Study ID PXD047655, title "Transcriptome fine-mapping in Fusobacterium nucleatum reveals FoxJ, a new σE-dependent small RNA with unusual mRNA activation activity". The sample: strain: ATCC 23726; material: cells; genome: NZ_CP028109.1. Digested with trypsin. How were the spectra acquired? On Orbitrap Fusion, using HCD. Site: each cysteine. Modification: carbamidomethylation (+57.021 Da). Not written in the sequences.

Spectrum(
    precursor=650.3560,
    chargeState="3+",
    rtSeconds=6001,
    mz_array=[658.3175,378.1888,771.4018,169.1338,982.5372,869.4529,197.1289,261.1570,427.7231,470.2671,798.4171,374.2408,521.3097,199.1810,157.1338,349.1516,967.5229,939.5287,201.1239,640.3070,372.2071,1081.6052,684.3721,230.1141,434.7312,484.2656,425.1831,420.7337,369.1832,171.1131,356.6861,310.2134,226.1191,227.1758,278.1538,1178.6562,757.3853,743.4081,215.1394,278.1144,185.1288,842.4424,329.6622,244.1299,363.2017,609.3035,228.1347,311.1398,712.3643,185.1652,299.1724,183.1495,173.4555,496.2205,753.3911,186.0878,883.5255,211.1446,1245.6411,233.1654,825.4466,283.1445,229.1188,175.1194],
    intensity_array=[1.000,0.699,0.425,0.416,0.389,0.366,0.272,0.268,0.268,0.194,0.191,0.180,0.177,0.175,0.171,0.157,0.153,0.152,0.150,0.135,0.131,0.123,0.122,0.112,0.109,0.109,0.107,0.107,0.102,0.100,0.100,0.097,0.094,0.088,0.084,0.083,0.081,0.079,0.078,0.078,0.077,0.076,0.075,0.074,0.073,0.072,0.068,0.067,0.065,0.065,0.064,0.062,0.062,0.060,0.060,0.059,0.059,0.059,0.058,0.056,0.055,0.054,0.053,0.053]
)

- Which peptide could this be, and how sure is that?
  - ERKEDIPVLANYFLNK - high, 99%

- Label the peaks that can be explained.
  157.1338 [int(LA-CO)], 169.1338 [int(PV-CO)], 183.1495 [int(IP-CO)], 185.1288 [int(LA)], 186.0878 [int(AN)], 197.1289 [int(PV)], 201.1239 [int(DI-CO)], 211.1446 [int(IP)], 228.1347 [int(LN)], 229.1188 [int(DI)], 244.1299 [y2-NH3], 261.1570 [y2], 278.1144 [int(NY)], 283.1445 [int(YF-CO)], 299.1724 [int(LAN)], 310.2134 [int(IPV)], 311.1398 [int(YF)], 329.6622 [b5^2], 349.1516 [int(ANY)], 374.2408 [y3], 425.1831 [int(NYF)], 434.7312 [b7^2], 484.2656 [b8^2], 496.2205 [int(ANYF)], 521.3097 [y4], 640.3070 [b5-H2O], 658.3175 [b5], 684.3721 [y5], 743.4081 [a6], 753.3911 [b6-H2O], 771.4018 [b6], 798.4171 [y6], 869.4529 [y7], 939.5287 [a8], 967.5229 [b8], 982.5372 [y8], 1081.6052 [y9], 1178.6562 [y10]

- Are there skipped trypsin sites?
  2 in total, after R2 and K3.

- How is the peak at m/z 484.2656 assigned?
  The signal at m/z 484.2656 corresponds to b8^2, namely the first 8 residues (ERKEDIPV), charge 2+.

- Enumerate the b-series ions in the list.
  b5, b6, b7 and b8.